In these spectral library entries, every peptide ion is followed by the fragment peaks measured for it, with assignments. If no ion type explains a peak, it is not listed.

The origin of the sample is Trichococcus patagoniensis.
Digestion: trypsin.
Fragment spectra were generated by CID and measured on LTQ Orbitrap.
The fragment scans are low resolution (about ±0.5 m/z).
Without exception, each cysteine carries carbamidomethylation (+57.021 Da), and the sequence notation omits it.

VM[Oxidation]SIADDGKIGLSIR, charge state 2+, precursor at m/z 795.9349
545.13, Intensität 651 [y5]
658.37, Intensität 377 [y6]
672.96, Intensität 892 [y13 2+]
746.40, Intensität 596 [y14 2+]
843.49, Intensität 698 [y8]
933.09, Intensität 353 [b9]
958.44, Intensität 1000 [y9]
1046.20, Intensität 875 [b10]
1073.46, Intensität 725 [y10]
1144.49, Intensität 939 [y11]
1145.57, Intensität 262 [y11 isotope]
1344.65, Intensität 414 [y13]
1345.69, Intensität 218 [y13 isotope]
Estimated confidence: 0.99

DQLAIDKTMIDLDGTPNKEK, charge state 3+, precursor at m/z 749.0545
243.94, Intensität 449 [b2]
615.25, Intensität 738 [y5]
616.32, Intensität 242 [y5 isotope]
668.14, Intensität 296 [y18 3+]
731.45, Intensität 266 [y13 2+]
737.34, Intensität 668 [b13 2+]
773.40, Intensität 600 [y7]
774.39, Intensität 185 [y7 isotope]
795.44, Intensität 441 [y14 2+]
844.23, Intensität 174 [y15-NH3 2+ or y15-H2O 2+]
853.34, Intensität 845 [y15 2+]
888.25, Intensität 821 [y8]
889.38, Intensität 255 [y8 isotope]
900.81, Intensität 475 [y16-NH3 2+ or y16-H2O 2+]
909.30, Intensität 434 [y16 2+]
944.89, Intensität 1000 [y17 2+]
992.43, Intensität 201 [y18-H2O 2+]
1001.31, Intensität 991 [y9 or y18 2+]
1049.74, Intensität 291 [b19 2+]
1098.44, Intensität 115 [y10-H2O]
1116.44, Intensität 399 [y10]
1117.37, Intensität 240 [y10 isotope]
1229.57, Intensität 131 [y11]
1244.46, Intensität 459 [b11]
1245.53, Intensität 248 [b11 isotope]
Estimated confidence: 0.99

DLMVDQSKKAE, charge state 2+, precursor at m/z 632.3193
201.08, Intensität 229 [a2]
228.97, Intensität 234 [b2]
345.78, Intensität 94 [y6 2+]
347.12, Intensität 189 [y3]
403.21, Intensität 48 [y7 2+]
452.71, Intensität 216 [y8 2+]
458.25, Intensität 76 [y4-NH3]
458.99, Intensität 136 [b4]
475.19, Intensität 55 [y4]
518.26, Intensität 762 [y9 2+]
558.77, Intensität 614 [b10 2+]
562.21, Intensität 184 [y5]
565.81, Intensität 66 [y10-H2O 2+]
573.96, Intensität 149 [b5]
574.71, Intensität 845 [y10 2+]
623.58, Intensität 859 [p-H2O 2+]
672.28, Intensität 93 [y6-H2O]
690.32, Intensität 214 [y6]
702.10, Intensität 95 [b6]
787.20, Intensität 83 [y7-H2O]
788.25, Intensität 139 [y7-NH3]
805.31, Intensität 1000 [y7]
806.32, Intensität 150 [y7 isotope]
899.18, Intensität 75 [b8-H2O]
904.26, Intensität 714 [y8]
905.36, Intensität 77 [y8 isotope]
1035.32, Intensität 298 [y9]
1045.26, Intensität 333 [b9]
1046.45, Intensität 79 [b9 isotope]
1116.50, Intensität 52 [b10]
Estimated confidence: 0.99

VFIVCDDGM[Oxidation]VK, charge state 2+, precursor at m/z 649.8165
219.03, Intensität 28 [a2]
246.26, Intensität 108 [y2]
246.96, Intensität 163 [b2]
360.13, Intensität 81 [b3]
431.03, Intensität 57 [a4]
449.96, Intensität 48 [y4]
459.02, Intensität 135 [b4]
526.56, Intensität 173 [y9 2+]
640.85, Intensität 215 [p-H2O 2+]
680.12, Intensität 111 [y6]
734.01, Intensität 45 [b6]
840.19, Intensität 1000 [y7]
841.27, Intensität 275 [y7 isotope]
939.17, Intensität 857 [y8]
1052.19, Intensität 643 [y9]
1134.21, Intensität 120 [b10-H2O]
1152.28, Intensität 301 [b10]
Estimated confidence: 0.99

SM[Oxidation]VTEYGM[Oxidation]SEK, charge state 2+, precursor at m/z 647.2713
235.10, Intensität 146 [b2]
276.06, Intensität 20 [y2]
333.97, Intensität 154 [b3]
363.21, Intensität 42 [y3]
416.98, Intensität 43 [b4-H2O]
434.96, Intensität 98 [b4]
545.84, Intensität 155 [b5-H2O]
564.04, Intensität 178 [b5]
567.20, Intensität 364 [y5]
638.32, Intensität 432 [p-H2O 2+]
709.10, Intensität 105 [b6-H2O]
712.27, Intensität 32 [y6-H2O]
727.11, Intensität 166 [b6]
730.34, Intensität 506 [y6]
859.22, Intensität 489 [y7]
913.19, Intensität 24 [b8-H2O]
931.09, Intensität 29 [b8]
960.16, Intensität 1000 [y8]
1059.28, Intensität 858 [y9]
1060.23, Intensität 47 [y9 isotope]
Estimated confidence: 0.99

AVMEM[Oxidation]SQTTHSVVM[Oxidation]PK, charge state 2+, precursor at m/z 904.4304
391.05, Intensität 184 [y3]
676.23, Intensität 364 [y6]
813.16, Intensität 294 [y7]
819.31, Intensität 520 [y14 2+]
895.32, Intensität 243 [p-H2O 2+]
914.36, Intensität 224 [y8]
1015.33, Intensität 231 [y9]
1230.50, Intensität 292 [y11]
1318.37, Intensität 168 [b12]
1417.37, Intensität 825 [b13]
1418.45, Intensität 205 [b13 isotope]
1564.25, Intensität 1000 [b14]
1565.32, Intensität 227 [b14 isotope]
Estimated confidence: 0.85
Other candidates: AVM[Oxidation]EMSQTTHSVVM[Oxidation]PK - 0.10